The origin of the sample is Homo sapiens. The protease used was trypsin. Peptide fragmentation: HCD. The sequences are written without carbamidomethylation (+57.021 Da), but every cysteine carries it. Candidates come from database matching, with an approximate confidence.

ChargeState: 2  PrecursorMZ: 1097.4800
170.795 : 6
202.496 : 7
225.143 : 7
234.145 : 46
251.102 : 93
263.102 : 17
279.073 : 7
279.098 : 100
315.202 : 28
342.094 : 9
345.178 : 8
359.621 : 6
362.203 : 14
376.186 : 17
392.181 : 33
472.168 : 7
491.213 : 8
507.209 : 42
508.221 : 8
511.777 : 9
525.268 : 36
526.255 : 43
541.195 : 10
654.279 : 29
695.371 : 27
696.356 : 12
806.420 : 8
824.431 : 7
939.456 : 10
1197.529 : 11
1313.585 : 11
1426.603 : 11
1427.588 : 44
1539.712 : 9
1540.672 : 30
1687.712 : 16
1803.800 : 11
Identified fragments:
* 279.098 = b2
* 251.102 = a2
* 234.145 = y2
* 1427.588 = y12
* 507.209 = b4
* 525.268 = y4
* 392.181 = b3
* 1540.672 = y13
* 654.279 = b5
* 695.371 = y6
* 263.102 = int(DF)
* 376.186 = int(LDF)
* 362.203 = y3
* 1197.529 = y10
* 345.178 = y3-NH3
* 491.213 = int(DFLD)
Best candidate: DYLDFLDDEEDQ(+0.98)GIYQSK
Estimated confidence: near certain
Not ruled out: none in contention
Mods: deamidation on Q12 | Share of listed intensity explained: 69% | Protein match: DNA replication licensing factor MCM3 (MCM3, P25205) | Organism: Homo sapiens | Precursor neutral mass: 2192.945 Da | Residues whose order the peaks leave open: D1-Y2, E9-Q12, G13-I14, S17-K18